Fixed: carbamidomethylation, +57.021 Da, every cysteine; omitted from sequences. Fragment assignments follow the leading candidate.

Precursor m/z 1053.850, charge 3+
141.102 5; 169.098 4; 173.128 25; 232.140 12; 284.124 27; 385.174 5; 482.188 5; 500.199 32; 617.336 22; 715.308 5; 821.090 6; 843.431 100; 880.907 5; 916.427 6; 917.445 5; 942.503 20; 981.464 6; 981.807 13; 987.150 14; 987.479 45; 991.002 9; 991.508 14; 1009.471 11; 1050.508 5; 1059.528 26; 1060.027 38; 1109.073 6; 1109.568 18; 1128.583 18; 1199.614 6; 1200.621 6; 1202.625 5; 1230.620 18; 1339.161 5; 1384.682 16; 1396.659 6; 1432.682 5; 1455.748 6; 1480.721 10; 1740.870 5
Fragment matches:
- y7, 843.431
- y26^3 iso1, 987.479
- y18^2 iso1, 1060.027
- int PADTD, 500.199
- int PAD, 284.124
- y18^2, 1059.528
- a2, 173.128
- y5, 617.336
- y8, 942.503
- y21^2, 1230.620
- y9, 1128.583
- y12, 1384.682
- y17^2 iso1, 991.508
- y26^3, 987.150
- y2, 232.140
- y17^2, 991.002
- y10 iso1, 1200.621
- y10, 1199.614
- y19^2, 1109.073
- y13, 1455.748
- int PA-CO, 141.102
- int PADT, 385.174
- int PA, 169.098
Candidates: {"SLPADTDGWVHLQFHAGQAWVPEKQEGR": 0.90}
Formula: C142H207N41O42
Calculated monoisotopic mass: 3158.5322 Da
Bonds covered: 13 of 27
From protein: Developmental pluripotency-associated protein 4 (DPPA4, Q7L190)
Residues: 237-264
Species: Homo sapiens
Neutral mass: 3158.528 Da

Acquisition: Organism of origin: Homo sapiens. Proteins were subjected to digestion with trypsin. Fragmentation | HCD.